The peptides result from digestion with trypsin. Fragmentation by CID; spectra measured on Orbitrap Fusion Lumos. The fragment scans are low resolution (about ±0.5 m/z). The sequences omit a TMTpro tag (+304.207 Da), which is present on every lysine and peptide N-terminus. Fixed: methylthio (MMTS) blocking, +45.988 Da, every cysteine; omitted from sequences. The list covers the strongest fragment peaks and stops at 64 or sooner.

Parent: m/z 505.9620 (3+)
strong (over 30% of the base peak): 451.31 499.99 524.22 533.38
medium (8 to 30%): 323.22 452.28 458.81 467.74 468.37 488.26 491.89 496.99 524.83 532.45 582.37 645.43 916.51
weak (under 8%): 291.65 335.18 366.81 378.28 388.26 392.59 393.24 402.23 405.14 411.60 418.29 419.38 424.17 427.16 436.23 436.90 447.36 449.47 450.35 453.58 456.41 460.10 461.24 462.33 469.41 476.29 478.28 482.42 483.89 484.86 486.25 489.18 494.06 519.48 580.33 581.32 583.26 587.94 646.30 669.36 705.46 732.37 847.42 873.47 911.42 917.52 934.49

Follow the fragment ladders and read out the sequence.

The precursor's neutral mass is 1514.864 Da, given m/z 505.9620 and charge 3+.

y series | from C-terminus | start H2O + H+ (19.018):
y1 451.31: +432.29 = K(+304.21)
y2 582.37: +131.06 = M
y3 669.36: +86.99 = S
Gap from the last y ion to MH+: 846.51 = a gap (residues unknown)

From a start of one proton (1.007), the b ions read from the N-terminal end:
b2 532.45: +531.44 = a gap that could be A + R, or L/I + N, or Q + V, after taking off the terminal +304.21
b3 645.43: +112.98 = L/I
b4 732.37: +86.94 = S
b5 847.42: +115.05 = D
b6 934.49: +87.07 = S
Delta (MH+ - H2O - last b): 563.37 = a gap that could be K(+304.21) + M

Sequence with mass gaps: [531.44 Da]LSDSMK. I and L are not distinguished.

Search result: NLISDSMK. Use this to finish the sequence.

The gap of 531.44 is (tmtpro)-NL, calculated 531.334.
Its calculated mass is 1514.862 Da, and the precursor gives 1514.864.

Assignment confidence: firm
Fragment matches: 323.22 (b3²⁺), 436.23 (y5²⁺), 451.31 (y1), 452.28 (y1 M+1), 458.81 (b6-H2O²⁺), 467.74 (b6²⁺), 499.99 (prec-H2O³⁺), 524.22 (b7-H2O²⁺), 532.45 (b2), 533.38 (b7²⁺), 582.37 (y2), 583.26 (y2 M+1), 645.43 (b3), 646.30 (b3 M+1), 669.36 (y3), 732.37 (b4), 847.42 (b5), 916.51 (b6-H2O), 934.49 (b6)